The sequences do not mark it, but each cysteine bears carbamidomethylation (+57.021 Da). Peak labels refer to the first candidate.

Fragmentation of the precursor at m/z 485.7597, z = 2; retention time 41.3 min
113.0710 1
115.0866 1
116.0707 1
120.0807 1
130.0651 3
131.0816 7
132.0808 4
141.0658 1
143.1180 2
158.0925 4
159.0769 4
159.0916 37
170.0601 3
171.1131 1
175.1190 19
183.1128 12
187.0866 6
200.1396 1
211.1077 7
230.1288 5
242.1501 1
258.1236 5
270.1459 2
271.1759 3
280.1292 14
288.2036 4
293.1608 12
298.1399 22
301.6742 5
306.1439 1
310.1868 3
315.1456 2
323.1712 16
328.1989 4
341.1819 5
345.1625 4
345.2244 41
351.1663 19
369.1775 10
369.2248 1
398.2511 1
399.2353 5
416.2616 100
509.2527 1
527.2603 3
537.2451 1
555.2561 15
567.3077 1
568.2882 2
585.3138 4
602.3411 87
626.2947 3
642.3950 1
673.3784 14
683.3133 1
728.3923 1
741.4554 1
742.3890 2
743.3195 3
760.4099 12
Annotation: 131.08: int. SA-CO, 141.07: int. SA-H2O, 143.12: int. GL-CO, 158.09: y1-NH3, 159.08: int. SA, 159.09: imm. W, 171.11: int. GL, 175.12: y1, 183.11: a2, 211.11: b2, 230.13: int. AW-CO, 242.15: int. AGL, 258.12: int. AW, 270.15: a3, 271.18: y2-NH3, 280.13: b3-H2O, 288.20: y2, 293.16: y5-NH3++, 298.14: b3, 301.67: y5++, 315.15: int. WAG, 328.20: y3-NH3, 341.18: a4, 345.22: y3, 351.17: b4-H2O, 369.18: b4, 398.25: y4-H2O, 399.24: y4-NH3, 416.26: y4, 527.26: a5, 537.25: b5-H2O, 555.26: b5, 585.31: y5-NH3, 602.34: y5, 626.29: b6, 673.38: y6, 683.31: b7, 760.41: y7
Best candidate: [-17.0265]-QVSAWAGLR, 99%
Modified residues: cyclisation to pyroglutamate on the N-terminus
Calculated monoisotopic mass: 969.5032 Da
Precursor mass error: +1.7 ppm
Matched intensity: 90%
Bond coverage: 7 of 8

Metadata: Sample from Homo sapiens. Fragmented using HCD.